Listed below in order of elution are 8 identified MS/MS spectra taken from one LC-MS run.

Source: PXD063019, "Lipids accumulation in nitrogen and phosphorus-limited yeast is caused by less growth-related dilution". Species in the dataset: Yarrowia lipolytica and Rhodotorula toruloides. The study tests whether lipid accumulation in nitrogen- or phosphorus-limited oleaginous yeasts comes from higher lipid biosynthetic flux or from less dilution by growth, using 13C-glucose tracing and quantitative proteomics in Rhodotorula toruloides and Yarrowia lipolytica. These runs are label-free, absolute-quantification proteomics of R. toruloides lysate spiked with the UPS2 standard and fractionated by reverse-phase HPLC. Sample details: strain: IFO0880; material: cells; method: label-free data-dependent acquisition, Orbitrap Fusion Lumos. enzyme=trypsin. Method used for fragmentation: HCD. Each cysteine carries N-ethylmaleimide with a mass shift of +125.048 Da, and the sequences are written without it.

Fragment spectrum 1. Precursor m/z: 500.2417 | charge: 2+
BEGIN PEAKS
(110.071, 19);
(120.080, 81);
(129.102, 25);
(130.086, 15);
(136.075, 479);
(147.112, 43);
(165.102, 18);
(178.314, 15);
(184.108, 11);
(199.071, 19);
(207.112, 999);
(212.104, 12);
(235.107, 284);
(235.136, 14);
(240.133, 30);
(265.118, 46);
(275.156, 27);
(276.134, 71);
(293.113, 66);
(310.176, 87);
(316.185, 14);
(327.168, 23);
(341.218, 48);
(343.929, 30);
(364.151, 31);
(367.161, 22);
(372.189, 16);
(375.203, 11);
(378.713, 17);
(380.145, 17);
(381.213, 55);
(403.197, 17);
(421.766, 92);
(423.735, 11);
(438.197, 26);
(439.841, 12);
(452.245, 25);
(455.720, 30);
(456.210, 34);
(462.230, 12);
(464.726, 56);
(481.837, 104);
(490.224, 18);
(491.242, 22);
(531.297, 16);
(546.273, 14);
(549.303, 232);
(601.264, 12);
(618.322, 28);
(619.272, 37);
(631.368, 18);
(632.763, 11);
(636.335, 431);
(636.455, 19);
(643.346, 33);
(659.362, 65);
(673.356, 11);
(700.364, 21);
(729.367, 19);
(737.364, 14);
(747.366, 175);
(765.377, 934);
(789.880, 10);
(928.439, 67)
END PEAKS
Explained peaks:
| m/z | ion |
|---|---|
| 147.112 | y1 |
| 310.176 | y2 |
| 381.213 | y3 |
| 452.245 | y4 |
| 549.303 | y5 |
| 275.156 | y5^2+ |
| 636.335 | y6 |
| 765.377 | y7 |
| 928.439 | y8 |
| 464.726 | y8^2+ |
| 235.107 | b2 |
| 364.151 | b3 |
| 619.272 | b6 |
| 129.102 | y1-H2O |
| 130.086 | y1-NH3 |
| 618.322 | y6-H2O |
| 747.366 | y7-H2O |
| 455.720 | y8-H2O^2+ |
| 456.210 | y8-NH3^2+ |
| 601.264 | b6-H2O |
| 207.112 | a2 |
| 491.242 | prec-H2O^2+ |
| 240.133 | int. PAA |
| 265.118 | int. YE-CO |
| 293.113 | int. YE |
| 327.168 | int. SPAA |
| 380.145 | int. YES |
| 403.197 | int. PAAY |
| 136.075 | Y immonium |
Possible sequences: {"AYESPAAYK": "99%"}
Monoisotopic mass: 998.4709 Da

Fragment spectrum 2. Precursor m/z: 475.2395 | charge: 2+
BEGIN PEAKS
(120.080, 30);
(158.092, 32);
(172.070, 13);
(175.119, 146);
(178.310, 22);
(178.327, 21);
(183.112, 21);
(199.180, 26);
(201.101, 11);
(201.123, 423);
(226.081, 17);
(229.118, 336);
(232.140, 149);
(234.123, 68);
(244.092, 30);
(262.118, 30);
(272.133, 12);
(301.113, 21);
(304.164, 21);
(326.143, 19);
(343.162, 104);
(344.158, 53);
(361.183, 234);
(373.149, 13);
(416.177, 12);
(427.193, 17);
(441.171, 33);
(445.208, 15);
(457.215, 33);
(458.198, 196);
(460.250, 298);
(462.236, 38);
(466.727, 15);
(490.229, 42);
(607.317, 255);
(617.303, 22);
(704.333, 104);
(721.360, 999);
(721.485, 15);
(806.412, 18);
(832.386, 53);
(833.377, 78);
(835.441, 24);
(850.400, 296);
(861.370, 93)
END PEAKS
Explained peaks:
| m/z | ion |
|---|---|
| 175.119 | y1 |
| 232.140 | y2 |
| 361.183 | y3 |
| 460.250 | y4 |
| 607.317 | y5 |
| 304.164 | y5^2+ |
| 721.360 | y6 |
| 850.400 | y7 |
| 229.118 | b2 |
| 343.162 | b3 |
| 490.229 | b4 |
| 158.092 | y1-NH3 |
| 344.158 | y3-NH3 |
| 704.333 | y6-NH3 |
| 832.386 | y7-H2O |
| 833.377 | y7-NH3 |
| 201.123 | a2 |
| 462.236 | a4 |
| 466.727 | prec-NH3^2+ |
| 226.081 | int. EN-H2O |
| 234.123 | int. NF-CO |
| 244.092 | int. EN |
| 262.118 | int. NF |
| 120.080 | F immonium |
Possible sequences: {"VENFVEGR": "99%"}
Monoisotopic mass: 948.4665 Da

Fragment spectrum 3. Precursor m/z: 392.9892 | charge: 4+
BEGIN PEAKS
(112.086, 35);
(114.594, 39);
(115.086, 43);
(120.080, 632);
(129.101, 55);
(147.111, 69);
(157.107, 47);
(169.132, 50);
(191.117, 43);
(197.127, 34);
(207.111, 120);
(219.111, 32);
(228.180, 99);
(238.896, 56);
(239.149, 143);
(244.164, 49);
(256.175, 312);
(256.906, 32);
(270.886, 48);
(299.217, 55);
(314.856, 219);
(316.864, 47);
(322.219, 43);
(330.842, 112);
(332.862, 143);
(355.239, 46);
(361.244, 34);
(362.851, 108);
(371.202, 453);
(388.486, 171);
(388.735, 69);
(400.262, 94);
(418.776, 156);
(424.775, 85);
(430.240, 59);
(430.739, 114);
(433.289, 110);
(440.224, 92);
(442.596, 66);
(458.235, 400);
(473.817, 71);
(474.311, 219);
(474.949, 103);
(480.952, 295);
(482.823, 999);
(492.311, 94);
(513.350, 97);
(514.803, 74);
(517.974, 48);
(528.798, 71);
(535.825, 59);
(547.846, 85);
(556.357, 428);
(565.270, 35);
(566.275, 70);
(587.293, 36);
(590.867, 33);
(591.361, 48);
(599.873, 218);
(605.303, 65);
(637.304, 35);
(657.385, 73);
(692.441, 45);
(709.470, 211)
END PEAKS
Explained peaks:
| m/z | ion |
|---|---|
| 147.111 | y1 |
| 244.164 | y2 |
| 400.262 | y3 |
| 513.350 | y4 |
| 709.470 | y6 |
| 355.239 | y6^2+ |
| 433.289 | y7^2+ |
| 482.823 | y8^2+ |
| 322.219 | y8^3+ |
| 556.357 | y9^2+ |
| 599.873 | y10^2+ |
| 657.385 | y11^2+ |
| 256.175 | b2 |
| 371.202 | b3 |
| 458.235 | b4 |
| 605.303 | b5 |
| 430.739 | b7^2+ |
| 528.798 | b9^2+ |
| 442.596 | b11^3+ |
| 474.949 | b12^3+ |
| 129.101 | y1-H2O |
| 692.441 | y6-NH3 |
| 424.775 | y7-NH3^2+ |
| 474.311 | y8-NH3^2+ |
| 547.846 | y9-NH3^2+ |
| 590.867 | y10-H2O^2+ |
| 591.361 | y10-NH3^2+ |
| 239.149 | b2-NH3 |
| 120.080 | b2-NH3^2+ |
| 440.224 | b4-H2O |
| 587.293 | b5-H2O |
| 228.180 | a2 |
| 430.240 | a4 |
| 388.486 | prec-H2O^4+ |
| 388.735 | prec-NH3^4+ |
| 169.132 | int. PV-CO |
| 197.127 | int. PV |
| 112.086 | R-NH3 immonium |
Possible sequences: {"RVDSFVRPVIRPK": "99%"}
Monoisotopic mass: 1567.9311 Da

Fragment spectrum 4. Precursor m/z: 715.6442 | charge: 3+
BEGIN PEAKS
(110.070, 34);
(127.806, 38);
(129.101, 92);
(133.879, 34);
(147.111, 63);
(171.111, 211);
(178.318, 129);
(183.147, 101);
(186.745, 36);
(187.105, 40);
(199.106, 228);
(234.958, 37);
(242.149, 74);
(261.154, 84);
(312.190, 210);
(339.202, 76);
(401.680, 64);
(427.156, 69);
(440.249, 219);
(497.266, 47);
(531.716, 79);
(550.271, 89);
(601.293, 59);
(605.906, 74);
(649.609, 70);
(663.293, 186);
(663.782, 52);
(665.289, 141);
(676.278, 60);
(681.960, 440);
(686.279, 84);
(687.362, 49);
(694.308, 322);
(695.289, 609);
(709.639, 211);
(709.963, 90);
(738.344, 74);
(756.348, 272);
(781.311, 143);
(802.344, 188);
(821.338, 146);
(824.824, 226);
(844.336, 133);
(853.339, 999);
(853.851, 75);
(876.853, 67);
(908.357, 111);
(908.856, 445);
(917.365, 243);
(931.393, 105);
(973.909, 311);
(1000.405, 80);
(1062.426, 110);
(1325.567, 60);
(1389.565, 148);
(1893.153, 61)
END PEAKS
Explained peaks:
| m/z | ion |
|---|---|
| 147.111 | y1 |
| 261.154 | y2 |
| 665.289 | y6 |
| 802.344 | y7 |
| 401.680 | y7^2+ |
| 931.393 | y8 |
| 1062.426 | y9 |
| 531.716 | y9^2+ |
| 1389.565 | y12 |
| 695.289 | y12^2+ |
| 781.311 | y14^2+ |
| 824.824 | y15^2+ |
| 853.339 | y16^2+ |
| 917.365 | y17^2+ |
| 973.909 | y18^2+ |
| 649.609 | y18^3+ |
| 681.960 | y19^3+ |
| 199.106 | b2 |
| 312.190 | b3 |
| 440.249 | b4 |
| 497.266 | b5 |
| 756.348 | b8 |
| 129.101 | y1-H2O |
| 601.293 | y6-CH4SO |
| 663.293 | y12-CH4SO^2+ |
| 686.279 | y12-H2O^2+ |
| 821.338 | y16-CH4SO^2+ |
| 844.336 | y16-H2O^2+ |
| 908.357 | y17-H2O^2+ |
| 908.856 | y17-NH3^2+ |
| 738.344 | b8-H2O |
| 1325.567 | b13-H2O |
| 171.111 | a2 |
| 694.308 | prec-CH4SO^3+ |
| 709.639 | prec-H2O^3+ |
| 709.963 | prec-NH3^3+ |
| 242.149 | int. LQ |
| 339.202 | int. PLQ |
| 110.070 | H immonium |
Possible sequences: {"TPLQGSGDPTEMEHDAAM[Oxidation]NK": "99%"}
Monoisotopic mass: 2143.9150 Da

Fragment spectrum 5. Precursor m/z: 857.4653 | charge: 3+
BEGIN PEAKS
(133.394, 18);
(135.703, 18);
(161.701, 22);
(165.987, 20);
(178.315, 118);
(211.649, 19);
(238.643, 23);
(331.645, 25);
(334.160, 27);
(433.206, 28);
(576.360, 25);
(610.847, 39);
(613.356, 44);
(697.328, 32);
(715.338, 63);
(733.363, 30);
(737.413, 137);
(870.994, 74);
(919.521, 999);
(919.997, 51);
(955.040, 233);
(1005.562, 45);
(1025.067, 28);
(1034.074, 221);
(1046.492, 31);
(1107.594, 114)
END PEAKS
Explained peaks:
| m/z | ion |
|---|---|
| 610.847 | y13^2+ |
| 737.413 | y16^2+ |
| 870.994 | y19^2+ |
| 919.521 | y20^2+ |
| 955.040 | y21^2+ |
| 1005.562 | y22^2+ |
| 1034.074 | y23^2+ |
| 1107.594 | y24^2+ |
| 1025.067 | y23-H2O^2+ |
| 715.338 | b8-H2O |
Possible sequences: {"AATLM[Oxidation]GTAPPAVPGVPGGAPVRPGLGSR": "90%"}
Monoisotopic mass: 2569.3799 Da

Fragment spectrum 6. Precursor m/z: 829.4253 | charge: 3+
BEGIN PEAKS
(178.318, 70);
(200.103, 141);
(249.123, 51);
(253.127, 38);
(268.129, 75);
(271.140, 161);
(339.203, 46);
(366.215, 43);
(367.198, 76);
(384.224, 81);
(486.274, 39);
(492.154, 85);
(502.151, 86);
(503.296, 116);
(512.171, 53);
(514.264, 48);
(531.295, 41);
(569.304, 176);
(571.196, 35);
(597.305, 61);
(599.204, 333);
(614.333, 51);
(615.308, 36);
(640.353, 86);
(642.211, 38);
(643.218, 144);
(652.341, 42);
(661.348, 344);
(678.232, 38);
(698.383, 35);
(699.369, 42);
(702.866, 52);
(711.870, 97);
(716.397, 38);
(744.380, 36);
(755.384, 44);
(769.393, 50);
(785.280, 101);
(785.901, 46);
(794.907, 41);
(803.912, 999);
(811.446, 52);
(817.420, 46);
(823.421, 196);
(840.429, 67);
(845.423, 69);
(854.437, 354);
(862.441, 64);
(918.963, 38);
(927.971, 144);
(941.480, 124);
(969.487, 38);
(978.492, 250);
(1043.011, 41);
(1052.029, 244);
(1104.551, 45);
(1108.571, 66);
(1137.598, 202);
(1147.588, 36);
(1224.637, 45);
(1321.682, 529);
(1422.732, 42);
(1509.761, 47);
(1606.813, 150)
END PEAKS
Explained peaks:
| m/z | ion |
|---|---|
| 503.296 | y5 |
| 640.353 | y6 |
| 769.393 | y7 |
| 840.429 | y8 |
| 941.480 | y9 |
| 1137.598 | y11 |
| 569.304 | y11^2+ |
| 1224.637 | y12 |
| 1321.682 | y13 |
| 661.348 | y13^2+ |
| 1422.732 | y14 |
| 711.870 | y14^2+ |
| 1509.761 | y15 |
| 755.384 | y15^2+ |
| 1606.813 | y16 |
| 803.912 | y16^2+ |
| 854.437 | y17^2+ |
| 927.971 | y18^2+ |
| 978.492 | y19^2+ |
| 1052.029 | y20^2+ |
| 1108.571 | y21^2+ |
| 200.103 | b2 |
| 271.140 | b3 |
| 384.224 | b4 |
| 531.295 | b5 |
| 652.341 | y13-H2O^2+ |
| 702.866 | y14-H2O^2+ |
| 794.907 | y16-H2O^2+ |
| 845.423 | y17-H2O^2+ |
| 918.963 | y18-H2O^2+ |
| 969.487 | y19-H2O^2+ |
| 1043.011 | y20-H2O^2+ |
| 253.127 | b3-H2O |
| 366.215 | b4-H2O |
| 367.198 | b4-NH3 |
| 514.264 | b5-NH3 |
| 614.333 | b6-H2O |
| 615.308 | b6-NH3 |
| 862.441 | b8-H2O |
| 1147.588 | b11-H2O |
| 823.421 | prec-H2O^3+ |
| 249.123 | int. FT |
Possible sequences: {"QAALFTFTPSTPSPVTAEHGLSAR": "99%"}
Monoisotopic mass: 2485.2601 Da

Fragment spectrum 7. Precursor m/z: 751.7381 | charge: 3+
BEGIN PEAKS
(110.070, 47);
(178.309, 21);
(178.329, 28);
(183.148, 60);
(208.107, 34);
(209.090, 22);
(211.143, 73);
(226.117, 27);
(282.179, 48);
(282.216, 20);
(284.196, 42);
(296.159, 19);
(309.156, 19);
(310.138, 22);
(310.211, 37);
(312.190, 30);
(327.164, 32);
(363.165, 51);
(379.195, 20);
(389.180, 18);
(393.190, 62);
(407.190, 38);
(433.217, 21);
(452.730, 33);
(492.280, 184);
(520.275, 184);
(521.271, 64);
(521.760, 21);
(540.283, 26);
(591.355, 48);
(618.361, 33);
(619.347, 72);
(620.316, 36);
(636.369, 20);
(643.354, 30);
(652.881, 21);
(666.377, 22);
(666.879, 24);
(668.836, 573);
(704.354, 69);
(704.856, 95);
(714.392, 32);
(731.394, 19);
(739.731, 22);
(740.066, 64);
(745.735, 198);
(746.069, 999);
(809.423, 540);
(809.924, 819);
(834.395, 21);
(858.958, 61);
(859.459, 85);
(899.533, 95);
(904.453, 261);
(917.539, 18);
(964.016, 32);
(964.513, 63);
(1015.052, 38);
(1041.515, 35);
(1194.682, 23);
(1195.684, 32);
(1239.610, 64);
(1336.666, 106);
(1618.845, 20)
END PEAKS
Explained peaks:
| m/z | ion |
|---|---|
| 393.190 | y3 |
| 904.453 | y8 |
| 452.730 | y8^2+ |
| 1041.515 | y9 |
| 1239.610 | y11 |
| 620.316 | y11^2+ |
| 1336.666 | y12 |
| 668.836 | y12^2+ |
| 704.354 | y13^2+ |
| 809.423 | y15^2+ |
| 858.958 | y16^2+ |
| 964.016 | y18^2+ |
| 226.117 | b2 |
| 327.164 | b3 |
| 636.369 | b6 |
| 917.539 | b9 |
| 208.107 | b2-H2O |
| 209.090 | b2-NH3 |
| 309.156 | b3-H2O |
| 310.138 | b3-NH3 |
| 407.190 | b4-NH3 |
| 520.275 | b5-NH3 |
| 618.361 | b6-H2O |
| 619.347 | b6-NH3 |
| 899.533 | b9-H2O |
| 1194.682 | b12-H2O |
| 666.377 | b13-H2O^2+ |
| 745.735 | prec-H2O^3+ |
| 746.069 | prec-NH3^3+ |
| 183.148 | int. PL-CO |
| 211.143 | int. PL |
| 282.179 | int. PLA |
| 296.159 | int. PTP |
| 310.211 | int. PLV |
| 312.190 | int. TPL |
| 433.217 | int. PPTH |
| 110.070 | H immonium |
| 666.879 | b13-H2O^2+ isotope |
| 704.856 | y13^2+ isotope |
| 809.924 | y15^2+ isotope |
| 859.459 | y16^2+ isotope |
| 964.513 | y18^2+ isotope |
| 1195.684 | b12-H2O isotope |
Possible sequences: {"QPTPLVPLAPPTHPSLVDSMR": "99%"}
Monoisotopic mass: 2252.1987 Da

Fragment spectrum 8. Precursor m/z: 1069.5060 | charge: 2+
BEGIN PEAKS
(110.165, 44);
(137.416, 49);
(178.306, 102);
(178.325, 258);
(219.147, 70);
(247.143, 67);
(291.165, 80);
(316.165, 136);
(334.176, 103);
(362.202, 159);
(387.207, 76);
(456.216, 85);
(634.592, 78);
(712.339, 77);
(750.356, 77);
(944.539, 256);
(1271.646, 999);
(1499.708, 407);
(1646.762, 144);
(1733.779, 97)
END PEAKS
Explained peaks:
| m/z | ion |
|---|---|
| 291.165 | y3 |
| 362.202 | y4 |
| 944.539 | y10 |
| 1271.646 | y13 |
| 1499.708 | y14 |
| 750.356 | y14^2+ |
| 1646.762 | y15 |
| 247.143 | b2 |
| 334.176 | b3 |
| 316.165 | b3-H2O |
| 387.207 | b4-H2O |
| 219.147 | a2 |
Possible sequences: {"VFSASFCPDDPTTLAVAGSK": "90%"}
Monoisotopic mass: 2137.0038 Da